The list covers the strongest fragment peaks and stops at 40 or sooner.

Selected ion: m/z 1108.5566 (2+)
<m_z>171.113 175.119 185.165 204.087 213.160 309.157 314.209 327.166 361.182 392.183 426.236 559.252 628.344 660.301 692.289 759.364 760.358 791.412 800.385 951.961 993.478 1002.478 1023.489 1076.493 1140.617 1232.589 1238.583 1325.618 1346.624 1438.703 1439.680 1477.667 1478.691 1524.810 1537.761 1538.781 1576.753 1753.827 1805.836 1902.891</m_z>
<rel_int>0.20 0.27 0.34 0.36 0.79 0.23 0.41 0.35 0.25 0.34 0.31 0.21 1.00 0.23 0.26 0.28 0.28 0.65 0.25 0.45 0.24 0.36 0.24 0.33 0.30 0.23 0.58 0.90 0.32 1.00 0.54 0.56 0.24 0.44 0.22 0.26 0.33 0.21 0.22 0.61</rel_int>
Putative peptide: VLTPTQVMNRPSSISWDGLD - 90%
Precursor mass error: +2.0 ppm | Explained intensity: 45% | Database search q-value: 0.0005 | Protein match: Phosphatidylethanolamine-binding protein 1 (Pebp1, P70296) | Taxon: Mus musculus
Peak annotations:
b2	213.160
y17	1902.891
y13	1477.667
y17++	951.961
b14	1524.810
b3	314.209
y18++	1002.478
PTQ internal	327.166
a2	185.165
y10	1076.493
y14	1576.753
y12	1346.624
PTQV internal	426.236
b10	1140.617
y6	692.289
y18-H2O++	993.478
PTQ-H2O internal	309.157
y11	1232.589
y16	1805.836
Likely co-fragmented peptide: DLYANTVLSGGTTMYPGIADR (2+), giving y1 175.119, y3 361.182, b3 392.183, y6 628.344, y9 1023.489, y12 1238.583, y13 1325.618, y14 1438.703, y15 1537.761

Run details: The material is from Mus musculus. Experimental condition: material: brain tryptic digest; dose: 100 ng peptide injected. The protein sample was treated with trypsin for digestion. Instrument: Q Exactive (fragmentation by HCD).